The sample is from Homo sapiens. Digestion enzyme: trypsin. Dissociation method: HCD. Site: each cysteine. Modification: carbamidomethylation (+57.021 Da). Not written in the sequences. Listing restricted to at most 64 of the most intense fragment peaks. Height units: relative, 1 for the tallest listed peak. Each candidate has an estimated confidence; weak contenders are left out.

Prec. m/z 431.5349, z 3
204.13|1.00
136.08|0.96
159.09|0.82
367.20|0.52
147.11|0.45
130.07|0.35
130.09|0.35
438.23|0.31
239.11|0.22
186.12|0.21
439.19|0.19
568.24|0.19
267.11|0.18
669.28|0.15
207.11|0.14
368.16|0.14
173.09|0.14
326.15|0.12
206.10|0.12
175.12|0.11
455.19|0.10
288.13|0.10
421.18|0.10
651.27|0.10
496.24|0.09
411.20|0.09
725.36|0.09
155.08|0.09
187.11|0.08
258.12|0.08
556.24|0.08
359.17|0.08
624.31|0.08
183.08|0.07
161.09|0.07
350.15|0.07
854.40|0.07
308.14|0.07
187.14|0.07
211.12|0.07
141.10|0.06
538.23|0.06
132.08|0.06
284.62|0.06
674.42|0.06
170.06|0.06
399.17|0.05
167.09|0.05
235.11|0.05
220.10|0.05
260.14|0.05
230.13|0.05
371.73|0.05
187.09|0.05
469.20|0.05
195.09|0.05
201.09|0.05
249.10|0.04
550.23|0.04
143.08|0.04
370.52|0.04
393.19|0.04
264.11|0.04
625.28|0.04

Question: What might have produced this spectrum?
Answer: [Acetyl]-ASTHETWAYGK [99%]

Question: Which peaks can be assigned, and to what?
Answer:
m/z 147.11: y1
m/z 204.13: y2
m/z 367.20: y3
m/z 438.23: y4
m/z 624.31: y5
m/z 725.36: y6
m/z 854.40: y7
m/z 496.24: y8 2+
m/z 201.09: b2
m/z 439.19: b4
m/z 220.10: b4 2+
m/z 568.24: b5
m/z 284.62: b5 2+
m/z 669.28: b6
m/z 130.09: y1-NH3
m/z 186.12: y2-H2O
m/z 187.11: y2-NH3
m/z 183.08: b2-H2O
m/z 421.18: b4-H2O
m/z 550.23: b5-H2O
m/z 651.27: b6-H2O
m/z 173.09: a2
m/z 411.20: a4
m/z 207.11: internal AY-CO
m/z 211.12: internal TH-CO
m/z 230.13: internal WA-CO
m/z 235.11: internal AY
m/z 239.11: internal TH
m/z 249.10: internal HE-H2O
m/z 258.12: internal WA
m/z 260.14: internal TW-CO
m/z 267.11: internal HE
m/z 288.13: internal TW
m/z 308.14: internal STH-H2O
m/z 326.15: internal STH
m/z 350.15: internal THE-H2O
m/z 359.17: internal TWA
m/z 368.16: internal THE
m/z 455.19: internal STHE
m/z 469.20: internal THET
m/z 136.08: immonium Y
m/z 159.09: immonium W

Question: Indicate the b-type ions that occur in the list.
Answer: b2, b4, b5 and b6.